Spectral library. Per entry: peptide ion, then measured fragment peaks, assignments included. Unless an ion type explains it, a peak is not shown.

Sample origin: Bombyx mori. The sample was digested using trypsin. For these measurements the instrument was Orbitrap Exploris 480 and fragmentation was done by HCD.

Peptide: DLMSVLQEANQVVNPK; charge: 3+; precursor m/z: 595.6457
1126.585 6 <y10>
1109.567 5 <y10-NH3>
998.531 14 <y9>
981.503 5 <y9-NH3>
869.484 11 <y8>
852.462 4 <y8-NH3>
798.451 19 <y7>
556.349 18 <y5>
554.792 7 <y10-H2O^2>
528.249 9 <b5-H2O>
457.278 22 <y4>
447.191 5 <b4>
429.182 13 <b4-H2O>
371.195 6 <internal LQE>
360.162 8 <b3>
358.211 22 <y3>
341.183 4 <y3-NH3>
318.150 5 <internal MSV>
258.109 5 <internal QE>
244.166 50 <y2>
243.110 6 <internal NQ>
242.151 14 <internal LQ>
229.119 43 <b2>
226.156 6 <y2-H2O>
219.080 4 <internal MS>
201.124 100 <a2>
201.071 5 <internal MS-H2O>
187.108 8 <internal SV>
159.114 8 <internal SV-CO>
Conf.: 0.99